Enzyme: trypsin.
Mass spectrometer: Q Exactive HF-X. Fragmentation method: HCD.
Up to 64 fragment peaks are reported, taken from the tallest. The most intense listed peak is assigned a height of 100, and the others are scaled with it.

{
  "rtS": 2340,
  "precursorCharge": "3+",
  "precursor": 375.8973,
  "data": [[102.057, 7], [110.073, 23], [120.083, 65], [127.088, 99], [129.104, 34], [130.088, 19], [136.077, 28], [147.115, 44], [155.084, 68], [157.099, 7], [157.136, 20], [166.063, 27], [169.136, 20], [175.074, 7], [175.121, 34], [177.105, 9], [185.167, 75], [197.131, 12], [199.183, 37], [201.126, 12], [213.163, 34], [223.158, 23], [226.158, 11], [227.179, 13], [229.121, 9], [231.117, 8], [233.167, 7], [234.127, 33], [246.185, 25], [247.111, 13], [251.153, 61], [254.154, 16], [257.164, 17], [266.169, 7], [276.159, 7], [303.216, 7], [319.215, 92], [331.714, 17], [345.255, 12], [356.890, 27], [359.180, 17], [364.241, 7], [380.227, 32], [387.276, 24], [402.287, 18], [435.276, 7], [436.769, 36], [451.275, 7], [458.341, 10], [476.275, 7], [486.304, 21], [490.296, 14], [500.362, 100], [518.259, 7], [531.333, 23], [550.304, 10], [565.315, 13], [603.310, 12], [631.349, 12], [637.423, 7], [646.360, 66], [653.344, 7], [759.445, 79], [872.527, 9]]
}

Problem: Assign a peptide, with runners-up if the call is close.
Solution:
1) GPVILDEVRK, 99%

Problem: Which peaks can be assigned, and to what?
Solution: a2 (127.09); y6 (759.45); b2 (155.08); y5 (646.36); y1 (147.12); y7++ (436.77); y1-H2O (129.10); y6++ (380.23); y9+++ (356.89); y4 (531.33); y8++ (486.30); y1-NH3 (130.09); y3 (402.29); y4-H2O++ (257.16); b3 (254.15); a3 (226.16); y7 (872.53); y4++ (266.17); imm E (102.06); y2 (303.22)